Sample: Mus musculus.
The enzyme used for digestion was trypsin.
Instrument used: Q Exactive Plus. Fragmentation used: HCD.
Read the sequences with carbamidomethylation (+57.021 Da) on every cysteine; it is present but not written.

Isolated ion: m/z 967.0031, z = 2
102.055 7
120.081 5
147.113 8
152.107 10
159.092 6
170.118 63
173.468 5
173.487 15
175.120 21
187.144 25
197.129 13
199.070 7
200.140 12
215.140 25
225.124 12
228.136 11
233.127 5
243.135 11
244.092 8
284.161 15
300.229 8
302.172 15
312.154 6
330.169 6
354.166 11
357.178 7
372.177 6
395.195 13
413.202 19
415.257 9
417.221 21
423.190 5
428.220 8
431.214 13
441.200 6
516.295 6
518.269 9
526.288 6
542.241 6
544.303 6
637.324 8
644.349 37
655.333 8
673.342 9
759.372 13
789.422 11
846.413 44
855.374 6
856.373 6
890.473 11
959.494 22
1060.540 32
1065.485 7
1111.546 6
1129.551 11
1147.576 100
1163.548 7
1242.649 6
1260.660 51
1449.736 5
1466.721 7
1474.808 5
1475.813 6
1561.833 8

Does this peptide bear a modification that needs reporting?
Yes - hydroxyisobutyrylation on K5.

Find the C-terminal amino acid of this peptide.
Arginine, i.e. R.

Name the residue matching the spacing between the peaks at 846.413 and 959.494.
Spacing 113.081 -> leucine or isoleucine (L/I), residue mass 113.084.

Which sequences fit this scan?
ELESK[hydroxyisobutyryl]LSTLSDQVNQR
Conf.: high
Other candidates: none

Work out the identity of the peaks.
y10 = 1147.58; y11 = 1260.66; y7 = 846.41; y5 = 644.35; y9 = 1060.54; a2 = 215.14; y8 = 959.49; y1 = 175.12; y3 = 417.22; ESK[hydroxyisobutyryl]-18 internal = 413.20; SK[hydroxyisobutyryl] internal = 302.17; SK[hydroxyisobutyryl]-18 internal = 284.16; y6 = 759.37; ESK[hydroxyisobutyryl] internal = 431.21; b2-18 = 225.12; QV-28 internal = 200.14; b3-18 = 354.17; b2 = 243.14; y10-18 = 1129.55; QV internal = 228.14; SK[hydroxyisobutyryl]L internal = 415.26; b5 = 673.34; b5-18 = 655.33; y13 = 1561.83; DQ internal = 244.09; a1 = 102.06; b4-18 = 441.20; y12 M+1 = 1475.81; b3 = 372.18; LES-18 internal = 312.15; b9(2+) = 544.30; LES internal = 330.17; y11-18 = 1242.65; y4 = 516.30; y12 = 1474.81